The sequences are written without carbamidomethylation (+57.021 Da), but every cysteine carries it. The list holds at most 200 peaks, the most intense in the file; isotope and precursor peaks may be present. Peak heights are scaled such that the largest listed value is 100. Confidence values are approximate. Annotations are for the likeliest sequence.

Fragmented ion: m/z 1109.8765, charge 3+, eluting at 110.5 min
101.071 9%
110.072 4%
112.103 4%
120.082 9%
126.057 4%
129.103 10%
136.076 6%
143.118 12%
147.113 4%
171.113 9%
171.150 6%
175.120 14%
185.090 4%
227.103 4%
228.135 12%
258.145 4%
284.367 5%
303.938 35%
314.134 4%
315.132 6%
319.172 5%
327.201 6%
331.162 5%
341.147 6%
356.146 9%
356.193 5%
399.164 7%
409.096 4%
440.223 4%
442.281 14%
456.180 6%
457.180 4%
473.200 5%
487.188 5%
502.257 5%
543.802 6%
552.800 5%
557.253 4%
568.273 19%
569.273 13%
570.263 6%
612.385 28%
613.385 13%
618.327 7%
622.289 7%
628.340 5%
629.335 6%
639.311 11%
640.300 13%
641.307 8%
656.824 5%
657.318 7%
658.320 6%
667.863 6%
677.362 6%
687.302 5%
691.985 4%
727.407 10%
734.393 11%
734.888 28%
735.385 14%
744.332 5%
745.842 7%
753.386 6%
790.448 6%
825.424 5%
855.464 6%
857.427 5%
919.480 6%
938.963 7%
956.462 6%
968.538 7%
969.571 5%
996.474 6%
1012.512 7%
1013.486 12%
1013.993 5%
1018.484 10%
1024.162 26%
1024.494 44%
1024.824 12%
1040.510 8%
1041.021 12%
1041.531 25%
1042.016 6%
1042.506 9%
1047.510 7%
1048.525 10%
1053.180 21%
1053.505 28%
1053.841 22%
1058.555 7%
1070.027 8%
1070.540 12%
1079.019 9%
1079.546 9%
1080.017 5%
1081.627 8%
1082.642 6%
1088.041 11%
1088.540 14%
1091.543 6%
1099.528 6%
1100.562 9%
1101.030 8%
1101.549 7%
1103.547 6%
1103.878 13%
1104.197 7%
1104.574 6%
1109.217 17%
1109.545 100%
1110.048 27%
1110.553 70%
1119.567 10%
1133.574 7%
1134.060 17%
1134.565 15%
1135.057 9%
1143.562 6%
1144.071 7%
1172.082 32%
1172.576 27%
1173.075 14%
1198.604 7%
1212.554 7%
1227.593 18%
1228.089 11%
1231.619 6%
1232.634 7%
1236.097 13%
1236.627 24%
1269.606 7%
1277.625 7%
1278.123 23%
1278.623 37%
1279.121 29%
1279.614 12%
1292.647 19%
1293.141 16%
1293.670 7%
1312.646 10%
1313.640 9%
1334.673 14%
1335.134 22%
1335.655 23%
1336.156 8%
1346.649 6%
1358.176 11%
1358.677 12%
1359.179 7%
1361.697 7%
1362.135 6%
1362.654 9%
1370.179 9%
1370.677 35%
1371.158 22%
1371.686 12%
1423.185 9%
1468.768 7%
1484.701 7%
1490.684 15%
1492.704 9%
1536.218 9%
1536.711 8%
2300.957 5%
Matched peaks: y1 (175.120), y9 (1103.547), y10 (1231.619), y11 (1346.649), y16^2+ (956.462), y17^2+ (1013.486), y18^2+ (1070.027), y19^2+ (1143.562), y20^2+ (1172.082), y21^2+ (1236.097), y22^2+ (1292.647), y23^2+ (1358.176), y26^3+ (1024.162), b2 (171.113), b3 (258.145), b7 (744.332), b10 (1042.506), y21-17^2+ (1227.593), a2 (143.118), prec-17^3+ (1104.197), imm(Q) (101.071), imm(H) (110.072), imm(F) (120.082), y17^2+ 13C (1013.993), y26^3+ 13C (1024.494), y26^3+ 13C2 (1024.824), y19^2+ 13C (1144.071), y20^2+ 13C (1172.576), y20^2+ 13C2 (1173.075), y21-17^2+ 13C (1228.089), y22^2+ 13C (1293.141), y23^2+ 13C (1358.677), y23^2+ 13C2 (1359.179)
Candidates:
1) AVSPEEMLQGFLNNNSHLDKDCGELILQR [probable, 90%]
PTMs: only the fixed ones
Elemental formula: C141H227N41O48S2
Calculated mass: 3326.6024 Da
Precursor error: +1.6 ppm
Protein: Serine hydrolase-like protein (Serhl, Q9EPB5)
Species: Mus musculus
Measured neutral mass: 3326.608 Da

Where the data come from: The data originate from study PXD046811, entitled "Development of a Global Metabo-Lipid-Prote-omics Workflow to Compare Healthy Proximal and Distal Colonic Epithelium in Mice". Source species: Mus musculus. The proteins underwent trypsin digestion. Mass spectrometer Q Exactive HF-X, fragmentation HCD.